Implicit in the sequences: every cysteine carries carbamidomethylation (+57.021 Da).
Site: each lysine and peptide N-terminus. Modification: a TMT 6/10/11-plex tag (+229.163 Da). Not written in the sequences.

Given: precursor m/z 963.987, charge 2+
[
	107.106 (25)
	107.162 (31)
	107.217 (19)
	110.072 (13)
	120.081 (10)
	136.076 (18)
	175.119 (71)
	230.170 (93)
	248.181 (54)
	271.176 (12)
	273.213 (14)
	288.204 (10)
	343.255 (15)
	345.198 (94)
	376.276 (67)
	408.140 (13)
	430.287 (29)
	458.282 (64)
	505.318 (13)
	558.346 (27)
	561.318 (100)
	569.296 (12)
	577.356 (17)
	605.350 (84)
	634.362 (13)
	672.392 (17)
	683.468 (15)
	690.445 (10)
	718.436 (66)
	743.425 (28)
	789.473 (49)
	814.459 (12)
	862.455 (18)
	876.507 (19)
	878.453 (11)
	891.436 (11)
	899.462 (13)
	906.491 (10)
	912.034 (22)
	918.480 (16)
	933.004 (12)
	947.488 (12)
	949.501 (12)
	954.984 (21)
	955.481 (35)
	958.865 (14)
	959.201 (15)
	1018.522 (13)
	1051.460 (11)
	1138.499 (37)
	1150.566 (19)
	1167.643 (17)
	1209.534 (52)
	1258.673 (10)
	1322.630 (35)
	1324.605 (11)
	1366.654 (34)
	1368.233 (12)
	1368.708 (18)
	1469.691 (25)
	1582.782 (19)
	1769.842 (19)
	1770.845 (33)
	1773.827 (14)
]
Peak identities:
y1+ +R 175.119
y2+ +I 288.204
y4+ +CL 561.318
y7+ +SQD 891.436
y8+ +C 1051.460
y9+ +S 1138.499
y10+ +A 1209.534
y11+ +L 1322.630
y12+ +F 1469.691
y13+ +L 1582.782
b1+ +D 345.198
b2+ +L 458.282
b3+ +F 605.350
b4+ +L 718.436
b5+ +A 789.473
b6+ +S 876.507
b10+ 1366.654
y2-NH3+ 271.176
b7-H2O+ 1018.522
a2+ 430.287
a3+ 577.356
parent-H2O++ 954.984
parent-NH3++ 955.481
F immonium 120.081
tag ion 230.170
Proposed sequence: DLFLASCSQDCLIR (confidence 99%)
Formula: C79[13C]4H136N21[15N]O26S2
Theoretical neutral mass: 1925.9542 Da
Intensity explained: 58%
Measured neutral mass: 1925.959 Da

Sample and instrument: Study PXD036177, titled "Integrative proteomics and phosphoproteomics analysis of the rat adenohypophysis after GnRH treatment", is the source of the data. Origin (species): Rattus norvegicus. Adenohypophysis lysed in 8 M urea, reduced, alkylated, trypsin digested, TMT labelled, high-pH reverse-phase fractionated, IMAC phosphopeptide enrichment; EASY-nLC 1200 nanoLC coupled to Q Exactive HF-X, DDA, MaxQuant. Experimental condition: material: adenohypophysis; multiplexed conditions: negative control and GnRH (gonadorelin) treated. Protease: trypsin. Note that fragmentation was by HCD.